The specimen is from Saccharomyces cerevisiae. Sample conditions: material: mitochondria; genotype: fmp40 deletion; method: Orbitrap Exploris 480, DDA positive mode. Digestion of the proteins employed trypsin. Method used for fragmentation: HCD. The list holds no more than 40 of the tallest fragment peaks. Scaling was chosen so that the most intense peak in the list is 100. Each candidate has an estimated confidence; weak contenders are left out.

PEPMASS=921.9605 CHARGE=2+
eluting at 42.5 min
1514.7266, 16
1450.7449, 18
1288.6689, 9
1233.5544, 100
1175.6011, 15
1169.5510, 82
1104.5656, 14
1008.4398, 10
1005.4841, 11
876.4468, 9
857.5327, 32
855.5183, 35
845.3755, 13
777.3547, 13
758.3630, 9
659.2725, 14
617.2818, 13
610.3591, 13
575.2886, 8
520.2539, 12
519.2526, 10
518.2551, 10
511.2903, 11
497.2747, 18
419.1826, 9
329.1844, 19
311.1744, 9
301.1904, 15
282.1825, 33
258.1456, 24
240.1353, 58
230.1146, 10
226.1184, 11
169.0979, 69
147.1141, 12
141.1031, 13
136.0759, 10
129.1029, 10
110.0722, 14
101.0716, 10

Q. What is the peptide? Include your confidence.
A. VSAAPAIPQYSVSDYM[+15.9949]K (prob. 0.99)

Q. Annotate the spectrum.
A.
ion	m/z
y1 +K	147.1141
y5	659.2725
y7 +SV	845.3755
y8 +Y	1008.4398
y10 +PQ	1233.5544
y10 2+	617.2818
y13 +PAI	1514.7266
b3 +VSA	258.1456
b4 +A	329.1844
b6 +PA	497.2747
b7 +I	610.3591
y1-H2O	129.1029
y10-CH4SO	1169.5510
b2-H2O	169.0979
b3-H2O	240.1353
b4-H2O	311.1744
a4	301.1904
int. PQ	226.1184
int. SAA	230.1146
int. PAI	282.1825
int. PQYSV	575.2886
imm Q	101.0716
imm Y	136.0759